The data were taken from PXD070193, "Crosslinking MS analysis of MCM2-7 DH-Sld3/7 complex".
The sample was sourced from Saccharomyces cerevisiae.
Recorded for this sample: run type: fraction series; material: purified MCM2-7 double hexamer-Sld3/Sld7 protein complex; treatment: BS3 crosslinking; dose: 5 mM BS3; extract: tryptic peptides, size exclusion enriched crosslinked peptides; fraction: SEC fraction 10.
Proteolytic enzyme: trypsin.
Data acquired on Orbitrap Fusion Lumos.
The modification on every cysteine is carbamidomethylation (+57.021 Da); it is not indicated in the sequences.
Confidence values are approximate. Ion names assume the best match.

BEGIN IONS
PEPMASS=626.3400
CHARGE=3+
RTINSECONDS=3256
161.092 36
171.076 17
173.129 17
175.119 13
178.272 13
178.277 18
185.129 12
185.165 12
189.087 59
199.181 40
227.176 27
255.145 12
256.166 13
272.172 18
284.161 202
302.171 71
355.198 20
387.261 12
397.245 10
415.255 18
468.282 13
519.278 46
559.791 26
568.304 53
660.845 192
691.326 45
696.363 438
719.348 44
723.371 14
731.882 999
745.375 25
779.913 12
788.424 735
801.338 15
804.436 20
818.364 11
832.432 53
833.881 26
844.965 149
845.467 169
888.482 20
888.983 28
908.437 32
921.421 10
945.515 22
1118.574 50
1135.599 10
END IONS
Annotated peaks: 161.092 is a2, 171.076 is b2-H2O, 175.119 is y1, 185.129 is internal LA, 189.087 is b2, 199.181 is internal IL-CO, 227.176 is internal IL, 255.145 is y2-NH3, 256.166 is internal LAA, 272.172 is y2, 284.161 is b3-H2O, 302.171 is b3, 387.261 is a4, 397.245 is b4-H2O, 415.255 is b4, 468.282 is b5-H2O, 559.791 is y9-NH3++, 568.304 is y9++, 660.845 is y11++, 696.363 is y12++, 723.371 is y13-NH3++, 731.882 is y13++, 745.375 is y6-NH3, 779.913 is y14-NH3++, 788.424 is y14++, 844.965 is y15++, 845.467 is y15++ 13C, 888.482 is y16++, 888.983 is y16++ 13C, 908.437 is y7-NH3, 1118.574 is y9-NH3, 1135.599 is y9
Best candidate: TSILAAANPLYGRYNPR - 0.99
Modifications: none; Error: +1.4 ppm; Explained intensity: 90%; Backbone bonds with an ion: 9 of 16; Source protein: DNA replication licensing factor MCM7 (MCM7, P38132); Protein's organism: Saccharomyces cerevisiae; Stretches of unproven order: A7-N8, P9-N15